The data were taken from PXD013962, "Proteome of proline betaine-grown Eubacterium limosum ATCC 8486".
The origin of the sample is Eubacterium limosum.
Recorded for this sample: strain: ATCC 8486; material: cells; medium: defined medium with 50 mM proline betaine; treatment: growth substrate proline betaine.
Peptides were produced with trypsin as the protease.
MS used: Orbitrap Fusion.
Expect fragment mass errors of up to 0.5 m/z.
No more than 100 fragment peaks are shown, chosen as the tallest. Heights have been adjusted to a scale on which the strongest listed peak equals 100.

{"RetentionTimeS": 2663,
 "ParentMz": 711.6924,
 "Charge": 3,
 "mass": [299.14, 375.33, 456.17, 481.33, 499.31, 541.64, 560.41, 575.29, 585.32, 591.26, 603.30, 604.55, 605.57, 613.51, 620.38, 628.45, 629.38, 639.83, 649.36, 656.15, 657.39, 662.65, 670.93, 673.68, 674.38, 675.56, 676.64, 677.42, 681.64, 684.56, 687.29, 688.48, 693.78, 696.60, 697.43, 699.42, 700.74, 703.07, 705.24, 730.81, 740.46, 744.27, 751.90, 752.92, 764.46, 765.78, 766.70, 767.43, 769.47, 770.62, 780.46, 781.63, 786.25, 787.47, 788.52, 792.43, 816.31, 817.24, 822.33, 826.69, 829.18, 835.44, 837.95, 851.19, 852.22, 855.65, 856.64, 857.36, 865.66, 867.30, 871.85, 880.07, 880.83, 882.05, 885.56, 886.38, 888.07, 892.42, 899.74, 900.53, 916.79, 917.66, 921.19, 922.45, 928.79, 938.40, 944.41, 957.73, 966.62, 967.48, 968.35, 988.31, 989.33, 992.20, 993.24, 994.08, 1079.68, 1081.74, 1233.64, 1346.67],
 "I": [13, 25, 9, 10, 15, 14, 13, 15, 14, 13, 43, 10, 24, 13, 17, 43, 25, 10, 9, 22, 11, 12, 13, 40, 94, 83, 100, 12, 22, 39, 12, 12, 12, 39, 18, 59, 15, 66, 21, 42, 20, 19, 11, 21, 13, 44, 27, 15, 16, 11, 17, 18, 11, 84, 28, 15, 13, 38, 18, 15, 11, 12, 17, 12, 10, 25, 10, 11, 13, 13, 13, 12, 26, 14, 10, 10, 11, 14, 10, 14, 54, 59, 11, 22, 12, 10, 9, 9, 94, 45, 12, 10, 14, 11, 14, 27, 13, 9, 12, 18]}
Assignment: SADETAVIMADELIADLDLK
How sure: 98%
Lower-ranked matches: none
Precursor mass error: -0.2 ppm | Matched intensity: 22% | Backbone bonds with an ion: 6 of 19
Fragment ions: y(3) = 375.33, b(6) = 575.29, y(5) = 603.30, b(13)++ or y(12)++ = 673.68, y(6) or b(7) = 674.38, y(13)++ or b(14)++ = 730.81, b(15)++ = 765.78, y(7)-H2O or b(8)-H2O = 769.47, y(7) or b(8) = 787.47, b(17)++ = 880.07, y(8) = 900.53, y(18)++ = 988.31, b(19)++ = 994.08, b(12) = 1233.64, b(13) or y(12) = 1346.67